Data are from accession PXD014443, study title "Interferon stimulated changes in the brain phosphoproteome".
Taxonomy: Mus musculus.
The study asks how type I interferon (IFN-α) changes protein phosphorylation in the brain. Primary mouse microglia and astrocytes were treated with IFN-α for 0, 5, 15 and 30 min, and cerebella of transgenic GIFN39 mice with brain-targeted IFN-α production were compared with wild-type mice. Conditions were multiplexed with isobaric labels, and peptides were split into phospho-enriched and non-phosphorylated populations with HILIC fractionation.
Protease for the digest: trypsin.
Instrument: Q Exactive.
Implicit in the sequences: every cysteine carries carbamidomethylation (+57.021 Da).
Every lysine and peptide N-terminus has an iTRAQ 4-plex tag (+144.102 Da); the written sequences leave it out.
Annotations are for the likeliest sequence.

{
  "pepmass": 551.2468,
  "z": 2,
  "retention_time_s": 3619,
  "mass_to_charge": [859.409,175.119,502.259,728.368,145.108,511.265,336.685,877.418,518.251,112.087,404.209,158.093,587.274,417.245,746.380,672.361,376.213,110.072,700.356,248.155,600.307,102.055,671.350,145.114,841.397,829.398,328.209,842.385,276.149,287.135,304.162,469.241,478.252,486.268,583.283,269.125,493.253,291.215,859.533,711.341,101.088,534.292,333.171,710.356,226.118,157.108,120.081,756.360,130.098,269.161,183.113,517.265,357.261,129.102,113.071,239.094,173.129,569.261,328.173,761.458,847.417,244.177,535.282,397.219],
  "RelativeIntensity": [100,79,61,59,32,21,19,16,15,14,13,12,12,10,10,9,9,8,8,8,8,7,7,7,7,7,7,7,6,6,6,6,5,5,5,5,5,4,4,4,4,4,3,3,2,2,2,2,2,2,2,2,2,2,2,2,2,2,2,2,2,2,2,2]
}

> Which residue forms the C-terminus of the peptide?
It is arginine (R).

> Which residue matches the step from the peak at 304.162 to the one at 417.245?
Spacing 113.083 -> leucine or isoleucine (L/I), residue mass 113.084.

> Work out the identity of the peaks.
y(1)+ at 175.12 | y(2)+ at 304.16 | y(3)+ at 417.25 | b(1)+ at 276.15 | b(2)+ at 333.17 | b(3)+ at 404.21 | b(4)+ at 518.25 | y(1)-H2O+ at 157.11 | y(1)-NH3+ at 158.09 | y(2)-NH3+ at 287.14 | y(4)-H3PO4+ at 486.27 | y(5)-H3PO4+ at 600.31 | y(6)-H3PO4+ at 671.35 | y(7)-H3PO4+ at 728.37 | b(5)-H3PO4+ at 587.27 | b(6)-H3PO4+ at 700.36 | b(7)-H3PO4+ at 829.40 | a(1)+ at 248.16 | a(3)+ at 376.21 | precursor-H3PO4++ at 502.26 | imm. E at 102.06 | imm. R-NH3 at 112.09 | intact tag at 145.11

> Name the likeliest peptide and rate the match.
#1 MGANS[Phospho]LER [secure]